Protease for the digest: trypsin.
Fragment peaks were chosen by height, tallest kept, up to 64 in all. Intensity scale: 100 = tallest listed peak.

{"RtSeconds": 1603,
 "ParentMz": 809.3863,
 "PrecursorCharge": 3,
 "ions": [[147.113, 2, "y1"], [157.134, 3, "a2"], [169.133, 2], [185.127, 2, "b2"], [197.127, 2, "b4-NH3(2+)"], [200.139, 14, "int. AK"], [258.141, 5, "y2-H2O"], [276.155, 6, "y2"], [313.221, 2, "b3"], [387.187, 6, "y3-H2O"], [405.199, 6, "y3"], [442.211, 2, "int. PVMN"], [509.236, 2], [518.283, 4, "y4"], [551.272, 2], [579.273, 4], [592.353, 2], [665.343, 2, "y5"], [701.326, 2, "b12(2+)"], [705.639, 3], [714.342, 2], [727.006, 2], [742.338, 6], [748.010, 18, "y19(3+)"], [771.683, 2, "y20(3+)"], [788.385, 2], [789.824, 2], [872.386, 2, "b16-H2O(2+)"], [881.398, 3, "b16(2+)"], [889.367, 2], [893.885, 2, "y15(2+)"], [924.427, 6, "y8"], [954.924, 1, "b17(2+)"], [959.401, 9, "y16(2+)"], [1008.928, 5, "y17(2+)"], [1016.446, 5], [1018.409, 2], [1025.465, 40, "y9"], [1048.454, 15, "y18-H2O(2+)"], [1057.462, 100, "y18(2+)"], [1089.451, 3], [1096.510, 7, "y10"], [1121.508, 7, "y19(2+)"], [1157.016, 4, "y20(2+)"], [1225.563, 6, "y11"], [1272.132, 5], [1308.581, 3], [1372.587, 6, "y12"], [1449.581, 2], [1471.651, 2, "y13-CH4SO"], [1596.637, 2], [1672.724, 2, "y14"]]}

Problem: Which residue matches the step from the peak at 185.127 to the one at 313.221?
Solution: The peaks are 128.094 apart, matching lysine (K) with residue mass 128.095.

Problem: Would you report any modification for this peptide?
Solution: Yes, this peptide has oxidation on M10.

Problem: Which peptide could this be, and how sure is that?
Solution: IAKPVMNHYM(ox)EATDGSFIEEK (almost certain)